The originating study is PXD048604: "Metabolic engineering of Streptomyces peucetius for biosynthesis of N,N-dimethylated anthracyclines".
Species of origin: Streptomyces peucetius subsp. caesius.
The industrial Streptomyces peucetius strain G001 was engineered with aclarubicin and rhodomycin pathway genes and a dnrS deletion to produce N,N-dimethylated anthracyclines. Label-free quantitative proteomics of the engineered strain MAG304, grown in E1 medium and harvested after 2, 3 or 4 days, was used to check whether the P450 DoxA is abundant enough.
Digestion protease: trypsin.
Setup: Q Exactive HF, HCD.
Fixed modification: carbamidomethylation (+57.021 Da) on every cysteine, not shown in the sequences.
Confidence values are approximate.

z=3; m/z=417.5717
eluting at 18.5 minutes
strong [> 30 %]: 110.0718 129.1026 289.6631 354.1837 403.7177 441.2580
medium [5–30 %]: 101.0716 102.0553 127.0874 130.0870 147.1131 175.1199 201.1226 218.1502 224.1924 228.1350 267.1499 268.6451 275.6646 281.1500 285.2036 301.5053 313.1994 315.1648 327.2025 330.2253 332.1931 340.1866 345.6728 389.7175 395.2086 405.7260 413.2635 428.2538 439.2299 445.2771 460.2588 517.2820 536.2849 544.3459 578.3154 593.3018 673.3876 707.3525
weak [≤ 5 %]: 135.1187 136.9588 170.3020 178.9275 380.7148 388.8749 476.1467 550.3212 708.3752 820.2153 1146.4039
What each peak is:
Q immonium: 101.0716
E immonium: 102.0553
H immonium: 110.0718
y1-H2O: 129.1026
y1-NH3: 130.0870
y1: 147.1131
y2-NH3: 201.1226
y2: 218.1502
internal-VQ: 228.1350
b5-NH3 2+: 281.1500
a3: 285.2036
b5 2+: 289.6631
b3: 313.1994
y3-NH3: 315.1648
internal-VLN: 327.2025
y3: 332.1931
b6-NH3 2+: 345.6728
b6 2+: 354.1837
b7-NH3 2+: 395.2086
b7 2+: 403.7177
y7 2+: 405.7260
a4: 413.2635
y4-NH3: 428.2538
b4: 441.2580
y4: 445.2771
b8 2+: 460.2588
b9 2+: 517.2820
y5: 544.3459
a5: 550.3212
b5: 578.3154
y6: 673.3876
b6: 707.3525
Sequence: RGVQHEVLNAK (near certain, 99%)
Modifications: none; Calculated monoisotopic mass: 1249.6891 Da; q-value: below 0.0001; Order not fixed by the main ion series: R1-V3